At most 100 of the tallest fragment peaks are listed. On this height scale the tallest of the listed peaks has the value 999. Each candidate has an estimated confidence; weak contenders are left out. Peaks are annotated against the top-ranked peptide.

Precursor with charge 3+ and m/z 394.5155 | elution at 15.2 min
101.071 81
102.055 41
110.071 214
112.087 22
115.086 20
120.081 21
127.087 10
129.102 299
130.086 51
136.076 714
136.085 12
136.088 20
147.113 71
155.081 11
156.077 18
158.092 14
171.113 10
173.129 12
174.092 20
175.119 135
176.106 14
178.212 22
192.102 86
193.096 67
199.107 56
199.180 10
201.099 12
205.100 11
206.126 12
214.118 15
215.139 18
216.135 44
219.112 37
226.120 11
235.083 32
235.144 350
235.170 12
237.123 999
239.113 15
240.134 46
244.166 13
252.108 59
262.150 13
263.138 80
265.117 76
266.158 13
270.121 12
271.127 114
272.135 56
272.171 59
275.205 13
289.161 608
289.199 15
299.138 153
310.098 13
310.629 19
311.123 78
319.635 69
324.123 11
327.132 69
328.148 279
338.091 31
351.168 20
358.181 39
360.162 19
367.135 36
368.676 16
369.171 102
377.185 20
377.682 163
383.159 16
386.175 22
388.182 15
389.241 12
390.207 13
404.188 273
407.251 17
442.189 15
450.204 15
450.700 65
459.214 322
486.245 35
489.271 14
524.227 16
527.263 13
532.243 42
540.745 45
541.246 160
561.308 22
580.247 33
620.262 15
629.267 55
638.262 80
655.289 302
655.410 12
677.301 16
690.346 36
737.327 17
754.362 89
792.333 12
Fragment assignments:
237.123 → a2+
136.076 → immonium Y
289.161 → y2+
235.144 → int(YV-CO)
459.214 → y7++
655.289 → y5+
328.148 → y5++
404.188 → y3+
110.071 → immonium H
377.682 → y6++
541.246 → y4+
299.138 → int(YY-CO)
175.119 → y1+
271.127 → y4++
369.171 → y6-NH3++
754.362 → y6+
263.138 → int(YV)
638.262 → y5-NH3+
265.117 → b2+
327.132 → int(YY)
319.635 → y5-NH3++
450.700 → y7-NH3++
252.108 → int(NH)
272.135 → y2-NH3+
540.745 → y8++
367.135 → int(NHN(deam))
112.087 → immonium R-NH3
386.175 → y3-H2O+
377.185 → int(YVN)
737.327 → y6-NH3+
214.118 → int(VN)
158.092 → y1-NH3+
Sequence: TYYVNHN(deam)NR
Confidence: secure
Other possibilities: none
Theoretical neutral mass: 1180.5261 Da; Intensity explained: 74%; Neutral mass: 1180.525 Da

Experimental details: Recorded for this sample: run type: standard; material: synthetic tryptic peptide pool. The peptide ions were fragmented by HCD; the mass spectrometer was Orbitrap Fusion ETD. Origin: chemical peptide synthesis.